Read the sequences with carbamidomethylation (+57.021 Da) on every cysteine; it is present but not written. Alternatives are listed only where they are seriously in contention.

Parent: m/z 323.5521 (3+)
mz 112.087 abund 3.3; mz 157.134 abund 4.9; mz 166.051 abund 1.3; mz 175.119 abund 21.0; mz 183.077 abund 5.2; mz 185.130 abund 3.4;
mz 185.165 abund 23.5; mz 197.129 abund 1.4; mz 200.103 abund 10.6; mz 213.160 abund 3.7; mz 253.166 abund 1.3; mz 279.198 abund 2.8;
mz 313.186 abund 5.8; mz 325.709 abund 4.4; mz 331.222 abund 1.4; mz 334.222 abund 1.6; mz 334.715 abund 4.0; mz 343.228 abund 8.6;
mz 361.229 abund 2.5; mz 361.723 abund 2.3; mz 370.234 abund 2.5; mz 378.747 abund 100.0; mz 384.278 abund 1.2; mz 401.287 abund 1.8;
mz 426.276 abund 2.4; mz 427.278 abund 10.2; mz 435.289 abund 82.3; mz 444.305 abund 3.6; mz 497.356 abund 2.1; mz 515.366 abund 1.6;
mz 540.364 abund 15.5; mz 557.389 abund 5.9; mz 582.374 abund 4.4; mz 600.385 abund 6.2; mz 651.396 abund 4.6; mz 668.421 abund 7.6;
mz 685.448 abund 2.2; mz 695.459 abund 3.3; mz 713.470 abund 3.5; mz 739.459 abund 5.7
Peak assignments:
mz,ion
175.119,y1+
331.222,y2+
444.305,y3+
557.389,y4+
279.198,y4++
685.448,y5+
343.228,y5++
378.747,y6++
435.289,y7++
213.160,b2+
427.278,y3-NH3+
540.364,y4-NH3+
668.421,y5-NH3+
334.715,y5-NH3++
739.459,y6-NH3+
370.234,y6-NH3++
185.165,a2+
157.134,int LA-CO
185.130,int LA
200.103,int AQ
313.186,int LAQ
112.087,imm R-NH3
Rank 1: VLAQLLRR
Reliability: 99%
Alternative assignments: none in contention
Chemical formula: C43H81N15O10
Theoretical neutral mass: 967.6291 Da
Error: +5.5 ppm
Matched intensity: 87%
Organism: Homo sapiens
Order taken from the database: none

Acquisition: In terms of species, the sample is from Homo sapiens. Peptides were generated by digestion with trypsin. The experiment used HCD for fragmentation.